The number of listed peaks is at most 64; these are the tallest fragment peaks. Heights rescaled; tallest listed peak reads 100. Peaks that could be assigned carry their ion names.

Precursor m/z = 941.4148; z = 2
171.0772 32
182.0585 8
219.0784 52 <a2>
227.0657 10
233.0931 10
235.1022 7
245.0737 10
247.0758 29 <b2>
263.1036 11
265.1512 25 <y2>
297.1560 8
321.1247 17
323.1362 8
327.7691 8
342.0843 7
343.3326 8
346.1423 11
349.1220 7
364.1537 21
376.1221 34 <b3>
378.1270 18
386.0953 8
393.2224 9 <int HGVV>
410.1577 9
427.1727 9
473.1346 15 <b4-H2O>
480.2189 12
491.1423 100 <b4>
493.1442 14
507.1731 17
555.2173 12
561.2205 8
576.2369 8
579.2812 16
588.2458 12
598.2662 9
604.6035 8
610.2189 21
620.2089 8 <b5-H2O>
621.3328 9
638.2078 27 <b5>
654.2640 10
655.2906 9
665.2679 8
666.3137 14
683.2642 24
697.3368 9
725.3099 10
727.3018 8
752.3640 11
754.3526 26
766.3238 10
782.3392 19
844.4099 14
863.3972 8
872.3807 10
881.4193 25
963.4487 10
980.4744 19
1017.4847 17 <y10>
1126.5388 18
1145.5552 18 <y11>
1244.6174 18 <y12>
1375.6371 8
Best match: DMEDFVQSSGEHGVVVF
ID confidence: 90%
Next best: n/a
PTMs: none
Elemental formula: C82H120N20O29S
Calculated monoisotopic mass: 1880.8251 Da
Matched intensity: 35%
Termini: one end was not made by the enzyme

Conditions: The sample was obtained from Rattus norvegicus. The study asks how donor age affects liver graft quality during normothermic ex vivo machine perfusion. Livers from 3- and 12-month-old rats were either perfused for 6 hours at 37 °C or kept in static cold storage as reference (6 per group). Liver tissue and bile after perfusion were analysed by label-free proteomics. The sample: strain: Sprague-Dawley; material: liver tissue. Enzyme used for proteolysis: trypsin. The spectra were recorded on impact II.